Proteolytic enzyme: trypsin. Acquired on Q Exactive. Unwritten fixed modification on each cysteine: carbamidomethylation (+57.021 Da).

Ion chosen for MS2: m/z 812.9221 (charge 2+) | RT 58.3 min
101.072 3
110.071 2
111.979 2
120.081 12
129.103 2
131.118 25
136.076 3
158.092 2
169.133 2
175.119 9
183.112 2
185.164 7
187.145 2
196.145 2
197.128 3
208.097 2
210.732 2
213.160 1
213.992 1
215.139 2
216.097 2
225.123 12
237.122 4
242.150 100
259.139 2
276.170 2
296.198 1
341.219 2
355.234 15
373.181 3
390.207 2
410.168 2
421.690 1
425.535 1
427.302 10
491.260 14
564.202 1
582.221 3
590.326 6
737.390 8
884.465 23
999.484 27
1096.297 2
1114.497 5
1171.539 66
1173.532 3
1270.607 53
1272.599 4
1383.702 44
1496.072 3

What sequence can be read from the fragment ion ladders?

The precursor ion (m/z 812.9221, charge 2+) has a neutral mass of 1623.830 Da.

The y series goes from the C-terminus, and its starting value is water plus a proton (19.018):
y1 175.119: +156.101 = R
y2 276.170: +101.051 = T
y3 390.207: +114.037 = N
y4 491.260: +101.053 = T
y5 590.326: +99.066 = V
y6 737.390: +147.064 = F
y7 884.465: +147.075 = F
y8 999.484: +115.019 = D
y10 1171.539: +172.055 = possibly D + G (order not shown)
y11 1270.607: +99.068 = V
y12 1383.702: +113.095 = L/I
Remainder from the last y ion to MH+: 241.13 = possibly L/I + Q (order not shown)

b ladder (N-terminus first), start = proton (1.007):
b2 242.150: +241.143 = possibly L/I + Q (order not shown)
b3 355.234: +113.084 = L/I

So far the sequence reads (241.143 Da)LV(172.055 Da)DFFVTNTR, with masses in place of the unread parts. L = Leu or Ile.

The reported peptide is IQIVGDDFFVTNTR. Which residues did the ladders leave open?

241.143: IQ, 241.143 by calculation
172.055: GD, 172.048 by calculation
The peptide's calculated mass is 1623.826 Da.

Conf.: near certain, 99%
Annotated peaks: [(242.150, "b2"), (1171.539, "y10"), (1270.607, "y11"), (1383.702, "y12"), (999.484, "y8"), (884.465, "y7"), (355.234, "b3"), (491.260, "y4"), (225.123, "b2-NH3"), (120.081, "imm(F)"), (175.119, "y1"), (737.390, "y6"), (185.164, "int(IV-CO)"), (590.326, "y5"), (373.181, "y3-NH3"), (101.072, "imm(Q)"), (341.219, "int(QIV)"), (390.207, "y3"), (276.170, "y2"), (158.092, "y1-NH3"), (216.097, "int(TN)"), (410.168, "int(DFF)"), (259.139, "y2-NH3"), (213.160, "int(IV)")]